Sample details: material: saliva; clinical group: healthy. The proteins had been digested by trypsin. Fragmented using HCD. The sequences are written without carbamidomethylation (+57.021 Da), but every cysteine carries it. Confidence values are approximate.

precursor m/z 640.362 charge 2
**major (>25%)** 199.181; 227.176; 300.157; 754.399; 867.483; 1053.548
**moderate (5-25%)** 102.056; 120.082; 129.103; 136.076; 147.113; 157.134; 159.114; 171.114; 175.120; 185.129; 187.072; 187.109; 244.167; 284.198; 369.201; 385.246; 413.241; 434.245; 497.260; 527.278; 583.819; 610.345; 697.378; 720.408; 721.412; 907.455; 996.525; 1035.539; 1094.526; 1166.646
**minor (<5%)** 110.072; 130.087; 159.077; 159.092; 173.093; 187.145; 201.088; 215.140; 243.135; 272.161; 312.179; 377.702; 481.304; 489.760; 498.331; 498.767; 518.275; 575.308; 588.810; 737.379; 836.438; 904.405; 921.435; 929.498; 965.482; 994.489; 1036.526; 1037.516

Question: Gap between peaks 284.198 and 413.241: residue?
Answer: The spacing of 129.043 matches glutamate (E), whose residue mass is 129.043.

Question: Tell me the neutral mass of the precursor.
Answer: Neutral mass = 2 × (m/z − 1.00728) = 1278.709 Da.

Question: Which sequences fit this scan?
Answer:
  LLGELGSLQGHR [0.99]

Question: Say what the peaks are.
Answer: 1053.548: y10, 754.399: y7, 199.181: a2, 867.483: y8, 227.176: b2, 300.157: internal LGE, 413.241: b4, 527.278: y10++, 284.198: b3, 175.120: y1, 369.201: y3, 697.378: y6, 187.072: internal GE, 497.260: y4, 583.819: y11++, 385.246: a4, 434.245: y8++, 996.525: y9, 610.345: y5, 1035.539: y10-H2O, 171.114: internal LG, 102.056: immonium E, 1036.526: y10-NH3, 243.135: internal EL, 215.140: internal EL-CO, 489.760: y9-H2O++, 518.275: y10-H2O++, 737.379: y7-NH3, 377.702: y7++, 110.072: immonium H, 312.179: y2, 498.767: y9++, 159.077: internal GE-CO, 575.308: y11-NH3++